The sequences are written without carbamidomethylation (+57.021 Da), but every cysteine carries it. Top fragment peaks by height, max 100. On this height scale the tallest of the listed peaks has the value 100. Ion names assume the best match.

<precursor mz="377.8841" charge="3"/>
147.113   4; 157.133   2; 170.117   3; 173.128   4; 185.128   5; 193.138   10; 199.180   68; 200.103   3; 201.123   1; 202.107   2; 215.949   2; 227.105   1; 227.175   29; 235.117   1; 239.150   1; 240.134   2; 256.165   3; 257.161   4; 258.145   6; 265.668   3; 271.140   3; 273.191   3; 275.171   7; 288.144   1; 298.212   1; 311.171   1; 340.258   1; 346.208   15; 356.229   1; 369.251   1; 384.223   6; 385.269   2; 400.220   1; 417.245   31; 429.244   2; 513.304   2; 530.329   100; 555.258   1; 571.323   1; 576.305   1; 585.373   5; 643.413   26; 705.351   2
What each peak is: 147.113 -> y1 +K, 576.305 -> y5, 705.351 -> y6 +E, 227.175 -> b2 +LL, 201.123 -> y2-NH3, 199.180 -> a2
Peptide call: LLSLESDRAK
Probability: 70%
Also possible: EAKAKSLEQK (prob. 10%); other (prob. 20%)
Another sequence also explains some of the peaks.

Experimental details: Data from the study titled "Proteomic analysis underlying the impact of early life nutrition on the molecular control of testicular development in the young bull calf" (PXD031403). The sample material stems from Bos taurus. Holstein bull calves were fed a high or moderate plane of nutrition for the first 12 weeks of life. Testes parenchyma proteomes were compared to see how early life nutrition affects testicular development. Recorded for this sample: material: testes parenchyma. Digestion protease: trypsin. For these measurements the instrument was Q Exactive and fragmentation was done by HCD.